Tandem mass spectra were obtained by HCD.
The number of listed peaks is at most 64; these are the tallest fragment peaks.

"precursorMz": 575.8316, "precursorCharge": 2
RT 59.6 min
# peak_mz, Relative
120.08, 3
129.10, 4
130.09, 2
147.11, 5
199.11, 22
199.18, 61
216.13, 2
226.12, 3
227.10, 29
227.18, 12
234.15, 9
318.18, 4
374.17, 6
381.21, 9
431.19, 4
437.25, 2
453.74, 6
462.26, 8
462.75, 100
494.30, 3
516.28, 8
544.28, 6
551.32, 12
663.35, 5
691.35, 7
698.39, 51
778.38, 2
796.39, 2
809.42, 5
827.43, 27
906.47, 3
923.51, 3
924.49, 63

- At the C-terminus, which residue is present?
  Lysine (K)

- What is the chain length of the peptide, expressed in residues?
  Number of residues: 10.

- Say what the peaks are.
  147.11 (y1 +K) | 234.15 (y2 +S) | 381.21 (y3 +F) | 494.30 (y4 +L) | 551.32 (y5 +G) | 698.39 (y6 +F) | 827.43 (y7 +Q(+0.98)) | 924.49 (y8 +P) | 462.75 (y8 2+) | 227.18 (b2 +LI) | 129.10 (y1-H2O) | 130.09 (y1-NH3) | 216.13 (y2-H2O) | 809.42 (y7-H2O) | 906.47 (y8-H2O) | 453.74 (y8-H2O 2+) | 199.18 (a2) | 199.11 (int(PQ(+0.98)-CO)) | 227.10 (int(PQ(+0.98))) | 318.18 (int(FGL)) | 374.17 (int(PQ(+0.98)F)) | 431.19 (int(PQ(+0.98)FG)) | 544.28 (int(PQ(+0.98)FGL)) | 691.35 (int(PQ(+0.98)FGLF)) | 120.08 (F immonium)

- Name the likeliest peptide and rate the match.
  LIPQ(+0.98)FGLFSK
Assignment confidence: 99%

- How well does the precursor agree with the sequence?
  The theoretical value, m/z 575.8290, yields a relative error of +4.6 ppm.